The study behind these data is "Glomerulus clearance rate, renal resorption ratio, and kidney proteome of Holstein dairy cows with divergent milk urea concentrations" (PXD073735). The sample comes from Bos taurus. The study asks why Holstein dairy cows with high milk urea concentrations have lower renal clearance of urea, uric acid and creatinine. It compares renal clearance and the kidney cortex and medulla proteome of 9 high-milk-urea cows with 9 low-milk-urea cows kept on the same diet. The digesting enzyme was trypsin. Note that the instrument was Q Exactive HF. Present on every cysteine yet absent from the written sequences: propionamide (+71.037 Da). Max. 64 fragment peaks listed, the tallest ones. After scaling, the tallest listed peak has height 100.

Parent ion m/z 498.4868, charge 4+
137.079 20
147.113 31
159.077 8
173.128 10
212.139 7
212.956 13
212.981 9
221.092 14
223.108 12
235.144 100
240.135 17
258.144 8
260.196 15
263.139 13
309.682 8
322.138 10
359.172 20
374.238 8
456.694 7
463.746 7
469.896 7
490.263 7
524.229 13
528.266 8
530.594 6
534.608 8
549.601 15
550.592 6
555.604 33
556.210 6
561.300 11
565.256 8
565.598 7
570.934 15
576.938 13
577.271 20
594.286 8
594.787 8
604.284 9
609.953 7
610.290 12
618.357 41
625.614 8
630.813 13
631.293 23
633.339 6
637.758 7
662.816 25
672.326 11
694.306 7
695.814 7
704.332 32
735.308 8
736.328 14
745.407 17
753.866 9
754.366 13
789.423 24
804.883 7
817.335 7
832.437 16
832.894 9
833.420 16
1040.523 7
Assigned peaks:
147.113  y1 +K
260.196  y2 +L
374.238  y3 +N
618.357  y5 +PF
309.682  y5++
789.423  y7 +GN
463.746  y8++ +H
1040.523  y9 +N
594.286  y10++ +M(ox)
662.816  y11++ +H
736.328  y12++ +M(ox)
576.938  y15+++ +GTV
631.293  y16+++ +Y
263.139  b2 +VY
630.813  y11-CH4SO++
704.332  y12-CH4SO++
524.229  b9-H2O++
235.144  a2
240.135  GTV-H2O internal
258.144  GTV internal
322.138  YGT internal
359.172  NPF internal
577.271  y15+++ isotope
594.787  y10++ isotope
Putative IDs:
1. VYGTVM(ox)HM(ox)NHGNPFNLK [99%]
Chemical formula: C87H131N25O25S2
Monoisotopic mass: 1989.9189 Da
Precursor mass error: -0.4 ppm
Explained intensity: 54%
Bond coverage: 12 of 16
Observed mass: 1989.918 Da
Stretches of unproven order: G3-V5, G11-N12, P13-F14